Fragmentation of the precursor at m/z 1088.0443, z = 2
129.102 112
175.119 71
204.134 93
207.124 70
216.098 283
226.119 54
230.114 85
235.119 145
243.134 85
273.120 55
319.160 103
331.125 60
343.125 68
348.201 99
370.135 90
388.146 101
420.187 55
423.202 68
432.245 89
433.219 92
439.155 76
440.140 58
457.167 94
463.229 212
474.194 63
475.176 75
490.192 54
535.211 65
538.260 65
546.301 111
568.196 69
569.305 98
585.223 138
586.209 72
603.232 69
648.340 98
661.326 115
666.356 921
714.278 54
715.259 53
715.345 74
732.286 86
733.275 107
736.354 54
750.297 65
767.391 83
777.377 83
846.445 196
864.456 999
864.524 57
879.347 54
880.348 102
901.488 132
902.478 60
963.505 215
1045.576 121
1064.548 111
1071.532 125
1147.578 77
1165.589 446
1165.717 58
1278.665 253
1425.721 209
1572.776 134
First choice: NTN(deam)GSQFFITTVPTPHLDGK, probability 98%
Chemical formula: C97H147N25O32; Bonds covered: 13 of 19; Protein's organism: Homo sapiens; Observed mass: 2174.074 Da; Residues the ladder does not order: N1-T2, F8-V12, G19-K20
Ions assigned: y1-H2O+ (129.102) | y2+ (204.134) | int(PH-CO) (207.124) | b2+ (216.098) | int(PH) (235.119) | int(GSQ) (273.120) | y3+ (319.160) | b3+ (331.125) | int(PHL) (348.201) | b4-H2O+ (370.135) | b4+ (388.146) | int(GSQF) (420.187) | int(QFF) (423.202) | y4+ (432.245) | int(PTPH) (433.219) | b5-H2O+ (457.167) | int(PHLD) (463.229) | b5+ (475.176) | int(PTPHL) (546.301) | y5+ (569.305) | b6-H2O+ (585.223) | b6-NH3+ (586.209) | b6+ (603.232) | y6-H2O+ (648.340) | int(PTPHLD) (661.326) | y6+ (666.356) | b7-H2O+ (732.286) | b7-NH3+ (733.275) | b7+ (750.297) | y7+ (767.391) | y8-H2O+ (846.445) | y8+ (864.456) | b8-H2O+ (879.347) | b8-NH3+ (880.348)

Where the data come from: The sample was prepared from Homo sapiens. Recorded for this sample: clinical group: histologically normal; time: adult; material: CD8+ T cells; extract: basic reversed-phase peptide fractionation; method: basic reversed-phase fractionation, LTQ Orbitrap Elite; fraction: 21. The protein sample was treated with trypsin for digestion. Fragmentation by HCD.